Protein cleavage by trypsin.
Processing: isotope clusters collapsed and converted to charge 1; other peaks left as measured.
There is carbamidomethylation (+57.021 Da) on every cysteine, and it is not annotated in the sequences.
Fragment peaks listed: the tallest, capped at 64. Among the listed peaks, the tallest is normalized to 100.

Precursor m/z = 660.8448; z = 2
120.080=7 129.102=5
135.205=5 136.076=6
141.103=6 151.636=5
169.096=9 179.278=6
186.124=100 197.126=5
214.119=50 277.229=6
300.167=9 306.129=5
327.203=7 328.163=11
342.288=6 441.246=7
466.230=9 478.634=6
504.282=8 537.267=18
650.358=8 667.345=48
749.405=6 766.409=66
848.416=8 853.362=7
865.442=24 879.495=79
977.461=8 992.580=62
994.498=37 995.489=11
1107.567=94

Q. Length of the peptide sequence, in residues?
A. 12 residues.

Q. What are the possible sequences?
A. NVIENTLASMTK
Match confidence: 99%

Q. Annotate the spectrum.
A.
  466.230 y4
  537.267 y5
  650.358 y6
  865.442 y8
  994.498 y9
  1107.567 y10
  214.119 b2
  327.203 b3
  129.102 y1-H2O
  848.416 y8-NH3
  977.461 y9-NH3
  766.409 b7-H2O
  186.124 a2

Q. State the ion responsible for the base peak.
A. The peak at m/z 186.124 is the ion a2, which here means the first 2 residues (NV), charge 1+, minus CO.

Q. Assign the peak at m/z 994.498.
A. m/z 994.498 is labelled y9, which refers to the last 9 residues (ENTLASMTK), charge 1+.

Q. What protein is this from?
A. Peroxisomal membrane protein PEX16 (LOC113503741, A0A7E5WLQ5, Trichoplusia ni), residues 289 to 300.